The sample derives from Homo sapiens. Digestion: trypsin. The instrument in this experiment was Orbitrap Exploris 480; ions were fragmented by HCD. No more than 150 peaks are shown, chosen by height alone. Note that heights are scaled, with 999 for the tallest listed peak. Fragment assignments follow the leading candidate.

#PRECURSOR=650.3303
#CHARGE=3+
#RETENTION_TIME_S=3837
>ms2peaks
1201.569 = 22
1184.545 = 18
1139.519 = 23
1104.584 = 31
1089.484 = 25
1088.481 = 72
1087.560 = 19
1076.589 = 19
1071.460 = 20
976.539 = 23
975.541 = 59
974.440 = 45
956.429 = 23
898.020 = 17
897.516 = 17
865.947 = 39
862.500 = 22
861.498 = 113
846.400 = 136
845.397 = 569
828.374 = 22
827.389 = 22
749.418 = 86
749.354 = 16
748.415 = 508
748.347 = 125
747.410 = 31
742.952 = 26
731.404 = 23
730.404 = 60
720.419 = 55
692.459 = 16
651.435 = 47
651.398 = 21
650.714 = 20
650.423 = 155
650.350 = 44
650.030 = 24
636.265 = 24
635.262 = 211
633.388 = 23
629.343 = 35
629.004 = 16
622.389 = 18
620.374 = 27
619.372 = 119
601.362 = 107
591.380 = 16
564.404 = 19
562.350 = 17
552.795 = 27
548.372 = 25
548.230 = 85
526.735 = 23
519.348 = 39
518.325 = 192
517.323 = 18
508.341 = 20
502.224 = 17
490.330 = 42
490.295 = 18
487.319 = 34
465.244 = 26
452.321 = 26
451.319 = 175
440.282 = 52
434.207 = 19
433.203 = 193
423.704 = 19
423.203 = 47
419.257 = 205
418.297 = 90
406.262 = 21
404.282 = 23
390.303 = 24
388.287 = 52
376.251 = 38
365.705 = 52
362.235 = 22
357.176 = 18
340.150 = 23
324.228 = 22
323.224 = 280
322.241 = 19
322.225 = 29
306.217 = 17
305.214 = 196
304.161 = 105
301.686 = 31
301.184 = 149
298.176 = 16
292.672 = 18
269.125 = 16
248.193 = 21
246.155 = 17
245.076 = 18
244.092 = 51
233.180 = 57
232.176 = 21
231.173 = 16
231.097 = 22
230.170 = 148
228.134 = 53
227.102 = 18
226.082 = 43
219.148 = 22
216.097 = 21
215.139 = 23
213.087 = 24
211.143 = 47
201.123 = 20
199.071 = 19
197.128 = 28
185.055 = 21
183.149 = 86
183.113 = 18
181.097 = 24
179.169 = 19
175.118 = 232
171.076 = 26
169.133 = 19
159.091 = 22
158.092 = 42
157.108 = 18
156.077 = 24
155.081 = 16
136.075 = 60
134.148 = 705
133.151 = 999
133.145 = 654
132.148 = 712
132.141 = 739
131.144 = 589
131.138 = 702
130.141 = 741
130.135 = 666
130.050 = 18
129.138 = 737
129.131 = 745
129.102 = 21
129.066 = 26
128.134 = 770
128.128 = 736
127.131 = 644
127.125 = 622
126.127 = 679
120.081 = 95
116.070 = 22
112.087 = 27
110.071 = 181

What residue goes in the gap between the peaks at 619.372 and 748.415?
The residue matching the gap of 129.043 is glutamate (E), residue mass 129.043.

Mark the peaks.
112.087: R-NH3 immonium
126.127: reporter ion
127.125: reporter ion
127.131: reporter ion
128.128: reporter ion
128.134: reporter ion
129.131: reporter ion
129.138: reporter ion
130.135: reporter ion
130.141: reporter ion
131.138: reporter ion
131.144: reporter ion
132.141: reporter ion
132.148: reporter ion
133.145: reporter ion
133.151: reporter ion
134.148: reporter ion
157.108: y_1-H2O
158.092: y_1-NH3
175.118: y_1
183.113: internal VT-H2O
183.149: internal PL-CO
201.123: internal VT
211.143: internal PL
213.087: internal TE-H2O
216.097: internal NE-CO
226.082: internal NE-H2O
227.102: internal EP
228.134: internal LN
231.097: internal TE
244.092: internal NE
245.076: internal N[+0.9840]E
298.176: internal PLS
304.161: y_2
305.214: cleaved tag
306.217: cleaved tag isotope
357.176: internal ELN
419.257: b_1
423.203: y_7++
423.704: y_7++ isotope
433.203: y_3
434.207: y_3 isotope
490.330: a_2
518.325: b_2
548.230: y_4
591.380: a_3
601.362: b_3-H2O
619.372: b_3
620.374: b_3 isotope
635.262: y_5
636.265: y_5 isotope
720.419: a_4
730.404: b_4-H2O
731.404: b_4-H2O isotope
748.347: y_6
748.415: b_4
749.354: y_6 isotope
749.418: b_4 isotope
827.389: y_7-H2O
828.374: y_7-NH3
845.397: y_7
846.400: y_7 isotope
861.498: b_5
862.500: b_5 isotope
956.429: y_8-H2O
974.440: y_8
975.541: b_6
976.539: b_6 isotope
1071.460: y_9-NH3
1076.589: a_7
1087.560: b_7-NH3
1088.481: y_9
1089.484: y_9 isotope
1104.584: b_7
1184.545: y_10-NH3
1201.569: y_10

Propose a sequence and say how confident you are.
* [+304.2071]-NVTELNEPLSN[+0.9840]EER [99%]

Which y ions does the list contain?
y1, y2, y3, y4, y5, y6, y7, y8, y9 and y10.

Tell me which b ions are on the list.
b1, b2, b3, b4, b5, b6 and b7.

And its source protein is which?
14-3-3 protein gamma (YWHAG, P61981), residues 29 to 42.